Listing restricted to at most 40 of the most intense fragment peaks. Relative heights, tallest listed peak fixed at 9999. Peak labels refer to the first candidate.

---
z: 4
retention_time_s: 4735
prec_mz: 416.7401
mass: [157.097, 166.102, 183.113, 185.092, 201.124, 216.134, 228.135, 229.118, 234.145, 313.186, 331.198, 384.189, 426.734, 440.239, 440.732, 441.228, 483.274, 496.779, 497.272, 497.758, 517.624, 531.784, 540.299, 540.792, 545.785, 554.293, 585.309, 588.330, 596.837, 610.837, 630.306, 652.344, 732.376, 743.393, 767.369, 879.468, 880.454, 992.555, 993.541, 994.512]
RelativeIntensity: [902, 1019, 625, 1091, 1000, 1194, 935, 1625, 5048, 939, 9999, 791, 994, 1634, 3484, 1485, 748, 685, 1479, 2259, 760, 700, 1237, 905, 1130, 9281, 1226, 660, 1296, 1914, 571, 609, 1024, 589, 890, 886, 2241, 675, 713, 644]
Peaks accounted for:
mz,ion
234.145,y_2 +SK
331.198,y_3 +P
166.102,y_3 2+
517.624,y_14 3+
229.118,b_2 +LD
630.306,b_6
743.393,b_7 +L
880.454,b_8 +H
440.732,b_8 2+
993.541,b_9 +I
497.272,b_9 2+
554.293,b_10 2+ +N
610.837,b_11 2+ +L
216.134,y_2-H2O
313.186,y_3-H2O
157.097,y_3-H2O 2+
545.785,b_10-NH3 2+
201.124,a_2
185.092,int. PS
228.135,int. IN
Candidate: LDSGKELHINLIPSK (99%)
Elemental formula: C74H126N20O23; Calculated monoisotopic mass: 1662.9305 Da; Mass error: +0.5 ppm; Explained intensity: 70%; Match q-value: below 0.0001; Organism: Mus musculus

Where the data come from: This one is from Mus musculus. Enzymatic digestion was performed using trypsin. Instrument: Orbitrap Exploris 480; fragmentation: HCD.